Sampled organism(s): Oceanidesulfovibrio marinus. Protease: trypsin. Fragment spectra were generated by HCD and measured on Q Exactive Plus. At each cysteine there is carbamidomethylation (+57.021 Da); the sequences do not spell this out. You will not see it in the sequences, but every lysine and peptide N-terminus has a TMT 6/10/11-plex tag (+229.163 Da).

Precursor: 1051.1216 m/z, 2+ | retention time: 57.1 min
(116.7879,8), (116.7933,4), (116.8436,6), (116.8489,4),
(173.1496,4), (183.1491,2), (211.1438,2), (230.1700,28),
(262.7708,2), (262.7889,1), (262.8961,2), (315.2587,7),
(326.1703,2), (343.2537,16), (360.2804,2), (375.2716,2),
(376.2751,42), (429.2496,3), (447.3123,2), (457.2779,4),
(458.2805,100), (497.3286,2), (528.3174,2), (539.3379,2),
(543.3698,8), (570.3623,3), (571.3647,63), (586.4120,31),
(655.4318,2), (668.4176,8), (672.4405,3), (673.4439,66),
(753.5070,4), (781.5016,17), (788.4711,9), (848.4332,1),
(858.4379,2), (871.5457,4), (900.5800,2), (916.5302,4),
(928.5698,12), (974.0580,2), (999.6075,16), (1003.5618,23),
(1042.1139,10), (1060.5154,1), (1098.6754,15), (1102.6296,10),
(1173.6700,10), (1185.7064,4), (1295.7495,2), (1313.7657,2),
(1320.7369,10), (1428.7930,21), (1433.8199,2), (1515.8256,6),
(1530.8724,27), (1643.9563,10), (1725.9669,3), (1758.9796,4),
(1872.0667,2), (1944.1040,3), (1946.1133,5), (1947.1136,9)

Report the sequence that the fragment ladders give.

The precursor at m/z 1051.1216 with charge 2+ has a neutral mass of 2100.229 Da.

Stepping through the y ions from the C-terminus, beginning from water plus a proton (19.018):
y1 376.2751: +357.2573 = K(+229.16)
y3 586.4120: +210.1369 = a gap (could be L/I + P, in either order)
y4 673.4439: +87.0319 = S
y5 788.4711: +115.0272 = D
y6 916.5302: +128.0591 = Q
y7 1003.5618: +87.0316 = S
y8 1102.6296: +99.0678 = V
y9 1173.6700: +71.0404 = A
y10 1320.7369: +147.0669 = F
y11 1433.8199: +113.0830 = L/I
y12 1530.8724: +97.0525 = P
y13 1643.9563: +113.0839 = L/I
y14 1758.9796: +115.0233 = D
Last y ion to whole peptide (MH+): 342.26 = L/I with the terminal +229.16

From the N-terminus, the b series, with one proton (1.007) as its origin:
b1 343.2537: +342.2464 = L/I with the terminal +229.16
b2 458.2805: +115.0268 = D
b3 571.3647: +113.0842 = L/I
b4 668.4176: +97.0529 = P
b5 781.5016: +113.0840 = L/I
b6 928.5698: +147.0682 = F
b7 999.6075: +71.0377 = A
b8 1098.6754: +99.0679 = V
b9 1185.7064: +87.0310 = S
b10 1313.7657: +128.0593 = Q
b11 1428.7930: +115.0273 = D
b12 1515.8256: +87.0326 = S
b14 1725.9669: +210.1413 = a gap (could be L/I + P, in either order)
The whole peptide (MH+ - H2O) lies 357.26 above the last b ion, matching K(+229.16)

What the steps support is LDLPLFAVSQDS[210.1413 Da]K; they leave the rest open. L stands for leucine or isoleucine, which have the same mass.

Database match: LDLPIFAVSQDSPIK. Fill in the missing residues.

210.1413 = PI (calculated 210.137)
Its calculated mass is 2100.224 Da, and the precursor gives 2100.229.

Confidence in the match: 99%
Peak labels: 458.2805 is b2, 673.4439 is y4, 571.3647 is b3, 376.2751 is y1, 586.4120 is y3, 230.1700 is tag ion, 1530.8724 is y12, 1003.5618 is y7, 1428.7930 is b11, 781.5016 is b5, 343.2537 is b1, 999.6075 is b7, 1098.6754 is b8, 928.5698 is b6, 1643.9563 is y13, 1320.7369 is y10, 1173.6700 is y9, 1102.6296 is y8, 1042.1139 is precursor-H2O++, 788.4711 is y5, 543.3698 is a3, 668.4176 is b4, 315.2587 is a1, 1515.8256 is b12, 916.5302 is y6, 753.5070 is a5, 1758.9796 is y14, 1185.7064 is b9, 1725.9669 is b14, 429.2496 is int PIFA, 900.5800 is a6, 183.1491 is int LP-CO, 1433.8199 is y11, 326.1703 is int DLP, 211.1438 is int LP, 655.4318 is y4-H2O, 528.3174 is int PIFAV, 1313.7657 is b10, 1295.7495 is b10-H2O